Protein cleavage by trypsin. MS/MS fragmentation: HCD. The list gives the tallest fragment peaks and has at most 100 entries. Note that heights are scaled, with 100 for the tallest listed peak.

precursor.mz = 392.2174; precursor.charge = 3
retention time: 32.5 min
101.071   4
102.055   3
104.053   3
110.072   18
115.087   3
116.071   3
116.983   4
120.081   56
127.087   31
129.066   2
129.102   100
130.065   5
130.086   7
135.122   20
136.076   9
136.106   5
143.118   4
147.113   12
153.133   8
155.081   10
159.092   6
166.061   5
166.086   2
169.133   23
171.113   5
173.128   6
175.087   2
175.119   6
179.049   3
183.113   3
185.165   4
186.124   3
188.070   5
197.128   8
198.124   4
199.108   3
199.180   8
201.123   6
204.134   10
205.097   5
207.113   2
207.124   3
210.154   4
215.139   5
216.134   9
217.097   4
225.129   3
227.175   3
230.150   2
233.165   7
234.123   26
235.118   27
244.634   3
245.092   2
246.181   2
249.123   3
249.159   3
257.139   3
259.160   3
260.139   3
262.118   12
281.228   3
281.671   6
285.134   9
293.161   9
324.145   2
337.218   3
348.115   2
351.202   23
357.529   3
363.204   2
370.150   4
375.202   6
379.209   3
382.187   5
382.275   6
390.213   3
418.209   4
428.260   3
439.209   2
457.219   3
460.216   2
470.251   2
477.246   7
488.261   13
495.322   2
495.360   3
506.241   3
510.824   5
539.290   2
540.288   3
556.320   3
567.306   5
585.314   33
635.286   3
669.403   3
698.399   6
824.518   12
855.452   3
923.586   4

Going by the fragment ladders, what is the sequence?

Since the precursor at m/z 392.2174 has charge 3+, its neutral mass is 1173.630 Da.

The y ladder begins at 19.018 (water plus a proton) and is read from the C-terminus:
y1 147.113: +128.095 = K
y2 204.134: +57.021 = G
y3 351.202: +147.068 = F
y4 488.261: +137.059 = H
y5 585.314: +97.053 = P
y6 698.399: +113.085 = L/I
Difference between MH+ and the last y ion: 476.24 = unidentified residues

Start at 1.007 (a proton) and follow the b series from the N-terminus:
b2 216.134: +215.127 = possibly K + S (order not shown)
b4 477.246: +261.112 = possibly F + N (order not shown)

Sequence with mass gaps: [gap 215.127][gap 261.112]LPHFGK. L is written for L/I.

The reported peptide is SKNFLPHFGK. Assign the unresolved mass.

Gap 215.127 -> SK (215.127)
Gap 261.112 -> NF (261.111)
Total: 1173.629 Da calculated, 1173.630 Da from the precursor.

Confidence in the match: very strong, 99%
Ion assignments: y1 (147.11) | y2 (204.13) | y3 (351.20) | y4 (488.26) | y4++ (244.63) | y5 (585.31) | y5++ (293.16) | y6 (698.40) | y9+++ (363.20) | b2 (216.13) | b4 (477.25) | y1-H2O (129.10) | y1-NH3 (130.09) | y2-H2O (186.12) | y4-H2O (470.25) | b2-H2O (198.12) | b2-NH3 (199.11) | b4-NH3 (460.22) | internal NFL (375.20) | internal PHF (382.19) | internal KNF (390.21) | internal PHFG (439.21) | H immonium (110.07) | F immonium (120.08)